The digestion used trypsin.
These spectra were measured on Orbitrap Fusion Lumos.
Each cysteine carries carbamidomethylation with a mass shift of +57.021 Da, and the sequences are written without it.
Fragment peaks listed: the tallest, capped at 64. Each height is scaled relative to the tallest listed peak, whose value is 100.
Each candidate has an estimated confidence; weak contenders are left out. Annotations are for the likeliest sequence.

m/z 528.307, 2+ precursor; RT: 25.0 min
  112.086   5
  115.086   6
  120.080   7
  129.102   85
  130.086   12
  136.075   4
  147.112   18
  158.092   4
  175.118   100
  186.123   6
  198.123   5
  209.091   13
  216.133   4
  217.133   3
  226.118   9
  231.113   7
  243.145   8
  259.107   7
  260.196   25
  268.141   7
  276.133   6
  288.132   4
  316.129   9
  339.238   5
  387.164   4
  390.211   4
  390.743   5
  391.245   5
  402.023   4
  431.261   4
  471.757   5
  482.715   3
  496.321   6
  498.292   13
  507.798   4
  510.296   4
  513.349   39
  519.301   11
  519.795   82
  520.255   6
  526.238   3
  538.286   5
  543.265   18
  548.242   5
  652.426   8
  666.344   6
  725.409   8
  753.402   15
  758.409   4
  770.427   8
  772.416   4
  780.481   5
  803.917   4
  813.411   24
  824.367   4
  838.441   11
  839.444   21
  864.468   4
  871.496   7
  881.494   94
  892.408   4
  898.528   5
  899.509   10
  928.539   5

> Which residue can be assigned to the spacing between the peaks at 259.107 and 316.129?
Gap of 57.022 observed, consistent with residue mass 57.021 for glycine (G).

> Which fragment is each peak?
mz,ion
112.086,Imm-R-NH3
120.080,Imm-F
158.092,y1-NH3
175.118,y1
231.113,a2
259.107,b2
276.133,internal FGA
288.132,a3
316.129,b3
339.238,internal PLK
387.164,b4
390.743,y7-NH3(2+)
391.245,y7-NH3(2+) isotope
496.321,y4-NH3
513.349,y4
519.301,precursor-H2O(2+)
519.795,precursor-NH3(2+)
526.238,b5-NH3
543.265,b5
652.426,y5-NH3
725.409,a7
753.402,b7
780.481,y7-NH3
864.468,b8-NH3
881.494,b8

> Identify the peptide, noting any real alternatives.
  (pyro)-QFGARPLKR	high, 99%

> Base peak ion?
The peak at m/z 175.118 is the ion y1, which here means the last residue (R), charge 1+.

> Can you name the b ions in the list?
b2, b3, b4, b5, b7 and b8.

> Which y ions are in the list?
y1 and y4.

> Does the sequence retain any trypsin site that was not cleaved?
After K8; 1 in total.